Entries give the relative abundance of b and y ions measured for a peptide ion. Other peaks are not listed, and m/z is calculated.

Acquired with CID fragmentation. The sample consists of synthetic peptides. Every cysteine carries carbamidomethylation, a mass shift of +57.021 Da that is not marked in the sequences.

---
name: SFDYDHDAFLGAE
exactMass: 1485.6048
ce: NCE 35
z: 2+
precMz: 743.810
m_z: [219.0975, 235.1077, 276.1190, 350.1347, 389.2031, 513.1980, 536.2715, 549.7118, 569.2460, 606.2538, 607.3086, 626.7595, 628.2249, 634.7646, 670.2831, 700.2937, 722.3356, 765.2839, 859.3945, 880.3108, 951.3479, 974.4214, 1098.4163, 1137.4847, 1211.5004, 1252.5117, 1268.5219, 1339.5590]
i: [40, 20, 170, 40, 240, 20, 130, 20, 40, 60, 40, 80, 60, 180, 789, 60, 70, 40, 40, 50, 240, 60, 509, 50, 999, 80, 240, 130]
annotation: ["y2", "b2", "y3", "b3", "y4", "b4", "y5", "b9^2+", "y10^2+", "b10^2+", "y6", "y11^2+", "b5", "b11^2+", "b12^2+", "y12^2+", "y7", "b6", "y8", "b7", "b8", "y9", "b9", "y10", "b10", "y11", "b11", "b12"]

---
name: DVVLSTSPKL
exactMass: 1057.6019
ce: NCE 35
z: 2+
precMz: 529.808
m_z: [215.1026, 260.1969, 314.1711, 357.2496, 373.2263, 422.7606, 427.2551, 444.2816, 464.2609, 472.2948, 514.2871, 545.3293, 615.3348, 632.3614, 702.3668, 745.4454, 799.4196, 844.5139, 927.5146]
i: [539, 30, 599, 310, 10, 250, 430, 330, 50, 70, 240, 250, 100, 709, 130, 919, 10, 999, 160]
annotation: ["b2", "y2", "b3", "y3", "y7^2+", "y8^2+", "b4", "y4", "b9^2+", "y9^2+", "b5", "y5", "b6", "y6", "b7", "y7", "b8", "y8", "b9"]

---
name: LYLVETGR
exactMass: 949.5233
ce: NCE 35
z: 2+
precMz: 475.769
m_z: [175.1190, 231.6190, 232.1404, 277.1547, 333.1881, 337.6952, 390.2387, 419.2269, 462.2307, 489.3072, 561.2991, 618.3497, 674.3832, 719.3974, 776.4189, 837.4465]
i: [48, 36, 48, 662, 108, 60, 373, 120, 421, 132, 493, 48, 999, 120, 36, 24]
annotation: ["y1", "y4^2+", "y2", "b2", "y3", "y6^2+", "b3", "y7^2+", "y4", "b4", "y5", "b5", "y6", "b6", "b7", "y7"]

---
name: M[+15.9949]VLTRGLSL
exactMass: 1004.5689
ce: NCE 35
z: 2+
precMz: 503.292
m_z: [219.1339, 247.1111, 332.2180, 337.6863, 360.1952, 380.2398, 389.2395, 394.2284, 429.7740, 437.7444, 461.2428, 545.3406, 617.3439, 646.3882, 674.3654, 759.4723, 787.4495, 858.5407, 874.4815]
i: [979, 330, 30, 30, 370, 230, 50, 190, 10, 949, 80, 110, 100, 579, 70, 999, 979, 20, 120]
annotation: ["y2", "b2", "y3", "b6^2+", "b3", "y7^2+", "y4", "b7^2+", "y8^2+", "b8^2+", "b4", "y5", "b5", "y6", "b6", "y7", "b7", "y8", "b8"]

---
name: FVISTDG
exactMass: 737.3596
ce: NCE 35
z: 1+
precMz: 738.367
m_z: [247.1441, 292.1139, 360.2282, 379.1460, 447.2602, 492.2300, 548.3079, 591.2985, 663.3348]
i: [160, 30, 250, 330, 220, 539, 160, 20, 999]
annotation: ["b2", "y3", "b3", "y4", "b4", "y5", "b5", "y6", "b6"]

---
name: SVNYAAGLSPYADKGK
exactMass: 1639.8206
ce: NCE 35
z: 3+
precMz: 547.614
m_z: [187.1077, 301.1506, 464.2140, 518.2933, 589.3142, 670.8459, 719.3541]
i: [599, 200, 200, 799, 999, 799, 400]
annotation: ["b2", "b3", "b4", "y5", "y12^2+", "y13^2+", "b14^2+"]

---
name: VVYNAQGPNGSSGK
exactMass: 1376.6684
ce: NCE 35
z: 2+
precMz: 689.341
m_z: [199.1441, 291.1663, 362.2074, 378.1983, 435.2198, 476.2504, 508.7414, 547.2875, 549.2627, 590.2731, 639.8073, 646.3155, 675.3461, 703.3369, 732.3675, 831.3955, 902.4326, 943.4632, 1000.4847, 1016.4756, 1087.5167, 1174.5487, 1179.5389, 1231.5702]
i: [20, 50, 50, 30, 90, 80, 10, 210, 10, 989, 60, 220, 380, 999, 60, 410, 270, 50, 30, 290, 60, 40, 240, 20]
annotation: ["b2", "y3", "b3", "y4", "y5", "b4", "y11^2+", "b5", "y6", "y12^2+", "y13^2+", "y7", "b6", "y8", "b7", "y9", "y10", "b9", "b10", "y11", "b11", "b12", "y12", "b13"]

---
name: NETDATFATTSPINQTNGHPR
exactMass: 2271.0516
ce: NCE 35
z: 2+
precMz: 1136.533
m_z: [409.2306, 460.1674, 466.2521, 531.2045, 567.2941, 580.2950, 610.8102, 632.2522, 661.3340, 681.3427, 711.8578, 747.3764, 779.3206, 809.4012, 820.9106, 850.3577, 871.4344, 906.9530, 923.4442, 951.4054, 964.4665, 1000.9509, 1014.9903, 1036.5283, 1052.4531, 1079.5116, 1133.5811, 1139.4851, 1220.6130, 1321.6608, 1349.6219, 1422.7084, 1463.6649, 1493.7455, 1591.7235, 1640.8140, 1692.7711, 1741.8616, 1806.8141, 1812.8987, 1863.8356]
i: [30, 20, 90, 40, 10, 100, 30, 60, 10, 220, 20, 40, 60, 180, 120, 130, 160, 440, 430, 80, 130, 30, 370, 60, 40, 40, 20, 10, 999, 689, 30, 959, 30, 709, 50, 310, 20, 110, 20, 20, 20]
annotation: ["y3", "b4", "y4", "b5", "y10^2+", "y5", "y11^2+", "b6", "y12^2+", "y6", "y13^2+", "y14^2+", "b7", "y7", "y15^2+", "b8", "y16^2+", "y17^2+", "y8", "b9", "y18^2+", "b19^2+", "y19^2+", "y9", "b10", "y20^2+", "y10", "b11", "y11", "y12", "b13", "y13", "b14", "y14", "b15", "y15", "b16", "y16", "b17", "y17", "b18"]

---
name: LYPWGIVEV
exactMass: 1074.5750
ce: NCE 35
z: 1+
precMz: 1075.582
m_z: [516.3028, 560.2867, 617.3082, 702.3821, 730.3923, 799.4349, 829.4607, 958.5033]
i: [10, 10, 60, 70, 360, 999, 460, 380]
annotation: ["y5", "b4", "b5", "y6", "b6", "y7", "b7", "b8"]

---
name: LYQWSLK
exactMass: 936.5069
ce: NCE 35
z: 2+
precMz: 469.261
m_z: [147.1128, 260.1969, 277.1547, 331.1870, 347.2289, 405.2133, 412.7187, 533.3082, 591.2925, 661.3668, 678.3246, 791.4086, 824.4301]
i: [10, 20, 230, 20, 40, 70, 20, 220, 20, 999, 10, 20, 130]
annotation: ["y1", "y2", "b2", "y5^2+", "y3", "b3", "y6^2+", "y4", "b4", "y5", "b5", "b6", "y6"]

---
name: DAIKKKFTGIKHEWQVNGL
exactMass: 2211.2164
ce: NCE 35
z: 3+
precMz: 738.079
m_z: [300.1554, 303.1663, 342.7238, 402.2347, 416.2580, 428.2504, 466.7818, 495.2926, 530.2933, 551.8346, 555.7881, 556.3453, 612.3302, 615.8821, 640.8409, 684.4403, 691.3647, 716.3726, 748.9328, 764.8990, 828.9465, 831.5087, 841.9725, 845.4152, 892.9940, 906.0018, 932.5564, 955.5359, 957.0414, 982.4741, 989.5778, 1012.5574, 1013.5834, 1041.0681, 1049.1021, 1102.6619, 1110.5691, 1223.6531, 1230.7568]
i: [10, 40, 30, 20, 30, 20, 10, 20, 30, 100, 10, 10, 50, 130, 40, 90, 50, 160, 140, 30, 30, 20, 290, 20, 80, 529, 20, 999, 240, 60, 30, 170, 60, 50, 20, 40, 10, 20, 10]
annotation: ["b3", "y3", "b6^2+", "y4", "b7^2+", "b4", "b8^2+", "b9^2+", "y5", "b10^2+", "y9^2+", "b5", "y10^2+", "b11^2+", "y11^2+", "b6", "y12^2+", "y6", "b13^2+", "y13^2+", "y14^2+", "b7", "b14^2+", "y7", "y15^2+", "b15^2+", "b8", "b16^2+", "y16^2+", "y8", "b9", "b17^2+", "y17^2+", "b18^2+", "y18^2+", "b10", "y9", "y10", "b11"]

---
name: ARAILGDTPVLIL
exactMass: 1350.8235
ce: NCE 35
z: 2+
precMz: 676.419
m_z: [245.1860, 412.2667, 497.7876, 525.3508, 554.3912, 610.8717, 640.9005, 655.4389, 697.3992, 798.4468, 827.4873, 940.5714, 994.5680, 1107.6521]
i: [30, 10, 20, 50, 370, 999, 20, 30, 30, 40, 10, 10, 70, 150]
annotation: ["y2", "b4", "b10^2+", "b5", "y5", "b12^2+", "y12^2+", "y6", "b7", "b8", "y8", "y9", "b10", "b11"]

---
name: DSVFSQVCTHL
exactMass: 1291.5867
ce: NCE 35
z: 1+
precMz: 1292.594
m_z: [370.2085, 449.2031, 530.2391, 536.2351, 629.3076, 664.2937, 757.3661, 763.3621, 844.3982, 923.3928, 991.4666, 1024.4404, 1090.5350, 1161.4994, 1177.5670]
i: [20, 20, 320, 10, 240, 50, 50, 210, 290, 60, 280, 120, 110, 999, 819]
annotation: ["y3", "b4", "y4", "b5", "y5", "b6", "y6", "b7", "y7", "b8", "y8", "b9", "y9", "b10", "y10"]

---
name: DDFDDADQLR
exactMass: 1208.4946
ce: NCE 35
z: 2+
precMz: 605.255
m_z: [175.1190, 231.0612, 288.2030, 301.6665, 359.1799, 378.1296, 416.2616, 490.2276, 493.1565, 531.2885, 547.7411, 679.2206, 717.3526, 794.2475, 832.3795, 922.3061, 979.4479, 1035.3901]
i: [50, 80, 110, 30, 30, 170, 250, 420, 170, 999, 450, 250, 370, 160, 440, 80, 150, 210]
annotation: ["y1", "b2", "y2", "y5^2+", "y6^2+", "b3", "y3", "y8^2+", "b4", "y4", "y9^2+", "b6", "y6", "b7", "y7", "b8", "y8", "b9"]